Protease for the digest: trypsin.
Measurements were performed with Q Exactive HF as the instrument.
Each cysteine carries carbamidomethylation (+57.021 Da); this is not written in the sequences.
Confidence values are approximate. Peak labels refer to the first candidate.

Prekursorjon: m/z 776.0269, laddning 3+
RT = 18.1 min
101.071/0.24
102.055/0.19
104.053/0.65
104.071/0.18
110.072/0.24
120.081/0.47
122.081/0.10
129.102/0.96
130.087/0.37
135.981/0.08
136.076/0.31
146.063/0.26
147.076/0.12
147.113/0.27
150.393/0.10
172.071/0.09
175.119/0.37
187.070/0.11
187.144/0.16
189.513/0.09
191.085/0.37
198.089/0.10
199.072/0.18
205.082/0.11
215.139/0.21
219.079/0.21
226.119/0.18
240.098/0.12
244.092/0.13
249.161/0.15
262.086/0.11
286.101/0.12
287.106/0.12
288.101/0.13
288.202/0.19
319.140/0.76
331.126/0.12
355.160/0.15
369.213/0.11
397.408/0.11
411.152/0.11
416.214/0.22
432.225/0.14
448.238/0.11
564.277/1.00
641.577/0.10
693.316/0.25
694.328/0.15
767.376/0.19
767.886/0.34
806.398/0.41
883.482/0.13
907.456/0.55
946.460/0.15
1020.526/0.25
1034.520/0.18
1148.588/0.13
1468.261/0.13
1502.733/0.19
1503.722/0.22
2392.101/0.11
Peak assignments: 101.07 -> immonium Q | 102.06 -> immonium E | 104.05 -> immonium M | 136.08 -> immonium Y | 175.12 -> y1 | 191.09 -> a2 | 219.08 -> b2 | 288.10 -> b3-H2O | 331.13 -> int(SEN) | 355.16 -> int(PQE) | 564.28 -> y4 | 693.32 -> y5 | 806.40 -> y6 | 907.46 -> y7 | 946.46 -> y15^2+ | 1020.53 -> y8 | 1148.59 -> y9 | 1502.73 -> y12
Top hit: MSSENM(+15.99)KPQEQLTLEPYER, probability 99%
Modifications: oxidation on M6
Molecular formula: C97H156N26O36S2
Monoisotopic mass: 2325.0617 Da
Share of listed intensity explained: 40%
Bond coverage: 10 of 18
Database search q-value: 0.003
Neutral mass: 2325.059 Da